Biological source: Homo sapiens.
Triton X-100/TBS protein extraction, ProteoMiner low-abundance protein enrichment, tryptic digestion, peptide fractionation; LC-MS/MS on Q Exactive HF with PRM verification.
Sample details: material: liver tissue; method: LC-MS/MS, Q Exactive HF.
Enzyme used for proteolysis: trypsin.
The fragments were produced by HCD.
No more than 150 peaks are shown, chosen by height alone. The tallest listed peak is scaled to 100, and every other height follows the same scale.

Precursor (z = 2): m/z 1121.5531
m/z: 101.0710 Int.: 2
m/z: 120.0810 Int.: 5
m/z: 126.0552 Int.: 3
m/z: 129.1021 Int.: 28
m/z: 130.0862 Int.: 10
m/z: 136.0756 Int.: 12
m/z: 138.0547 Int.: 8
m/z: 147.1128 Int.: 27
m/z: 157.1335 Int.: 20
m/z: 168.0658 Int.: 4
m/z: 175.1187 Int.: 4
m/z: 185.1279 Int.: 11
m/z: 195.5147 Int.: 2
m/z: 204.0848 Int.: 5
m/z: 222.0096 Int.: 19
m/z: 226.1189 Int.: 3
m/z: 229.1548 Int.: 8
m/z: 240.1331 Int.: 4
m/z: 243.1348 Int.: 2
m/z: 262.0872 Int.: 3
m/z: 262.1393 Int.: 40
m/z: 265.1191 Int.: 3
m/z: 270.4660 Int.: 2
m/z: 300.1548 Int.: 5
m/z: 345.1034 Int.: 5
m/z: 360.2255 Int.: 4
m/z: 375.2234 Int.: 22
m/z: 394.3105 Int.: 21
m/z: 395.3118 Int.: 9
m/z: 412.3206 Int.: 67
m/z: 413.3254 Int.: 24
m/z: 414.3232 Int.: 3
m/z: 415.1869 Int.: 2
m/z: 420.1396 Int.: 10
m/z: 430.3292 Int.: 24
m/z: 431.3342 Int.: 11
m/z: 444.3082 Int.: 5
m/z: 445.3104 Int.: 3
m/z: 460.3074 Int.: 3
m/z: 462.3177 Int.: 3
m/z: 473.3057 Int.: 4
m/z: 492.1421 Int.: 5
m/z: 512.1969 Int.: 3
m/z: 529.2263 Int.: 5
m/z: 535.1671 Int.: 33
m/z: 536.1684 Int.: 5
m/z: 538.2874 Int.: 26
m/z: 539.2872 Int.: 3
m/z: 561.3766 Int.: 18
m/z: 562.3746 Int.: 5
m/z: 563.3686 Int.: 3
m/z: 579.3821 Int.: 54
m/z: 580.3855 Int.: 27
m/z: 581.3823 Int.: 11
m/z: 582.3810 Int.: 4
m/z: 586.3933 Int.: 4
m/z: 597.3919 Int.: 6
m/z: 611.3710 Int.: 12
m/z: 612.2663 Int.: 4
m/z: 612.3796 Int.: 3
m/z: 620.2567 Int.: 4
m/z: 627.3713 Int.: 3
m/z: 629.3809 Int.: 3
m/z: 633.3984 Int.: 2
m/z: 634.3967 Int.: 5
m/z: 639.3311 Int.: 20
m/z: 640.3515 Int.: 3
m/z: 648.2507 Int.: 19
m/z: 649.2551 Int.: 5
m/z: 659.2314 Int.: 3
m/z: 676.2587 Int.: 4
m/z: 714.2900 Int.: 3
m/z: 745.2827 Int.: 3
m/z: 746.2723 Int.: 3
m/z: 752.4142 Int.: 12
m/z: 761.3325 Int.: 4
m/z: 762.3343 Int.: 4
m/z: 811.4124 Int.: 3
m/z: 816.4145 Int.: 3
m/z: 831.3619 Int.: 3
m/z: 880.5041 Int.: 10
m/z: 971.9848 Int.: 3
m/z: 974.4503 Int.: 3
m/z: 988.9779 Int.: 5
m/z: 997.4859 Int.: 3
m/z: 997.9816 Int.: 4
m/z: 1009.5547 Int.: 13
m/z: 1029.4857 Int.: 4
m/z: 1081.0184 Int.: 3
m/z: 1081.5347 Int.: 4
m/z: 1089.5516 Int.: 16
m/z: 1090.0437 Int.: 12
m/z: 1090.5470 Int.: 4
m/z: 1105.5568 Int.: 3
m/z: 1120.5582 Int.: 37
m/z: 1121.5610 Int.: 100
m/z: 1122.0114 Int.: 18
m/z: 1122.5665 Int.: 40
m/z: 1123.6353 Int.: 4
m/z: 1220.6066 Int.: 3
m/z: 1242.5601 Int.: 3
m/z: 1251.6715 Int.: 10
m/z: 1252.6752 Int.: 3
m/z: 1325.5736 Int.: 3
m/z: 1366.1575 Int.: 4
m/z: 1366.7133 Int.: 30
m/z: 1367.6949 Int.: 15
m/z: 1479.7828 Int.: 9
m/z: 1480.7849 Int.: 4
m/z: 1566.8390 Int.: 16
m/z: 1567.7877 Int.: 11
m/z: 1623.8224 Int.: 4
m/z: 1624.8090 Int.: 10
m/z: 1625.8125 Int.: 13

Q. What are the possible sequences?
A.
#1 AIDDNM(ox)SLDEIEKLTYIDK - 0.90

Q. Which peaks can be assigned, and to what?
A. 129.1021 [y1-H2O]; 130.0862 [y1-NH3]; 136.0756 [Y immonium]; 147.1128 [y1]; 157.1335 [a2]; 185.1279 [b2]; 262.1393 [y2]; 300.1548 [b3]; 345.1034 [DDN internal]; 375.2234 [y3]; 415.1869 [b4]; 492.1421 [DDNM(ox) internal]; 512.1969 [b5-NH3]; 529.2263 [b5]; 538.2874 [y4]; 539.2872 [y4 iso1]; 639.3311 [y5]; 659.2314 [b6-NH3]; 676.2587 [b6]; 745.2827 [b7-H2O]; 746.2723 [b7-NH3]; 752.4142 [y6]; 880.5041 [y7]; 971.9848 [y16²⁺]; 997.4859 [y17-CH4SO²⁺]; 997.9816 [y17-CH4SO²⁺ iso1]; 1009.5547 [y8]; 1029.4857 [y17²⁺]; 1251.6715 [y10]; 1252.6752 [y10 iso1]; 1366.7133 [y11]; 1479.7828 [y12]; 1480.7849 [y12 iso1]; 1566.8390 [y13]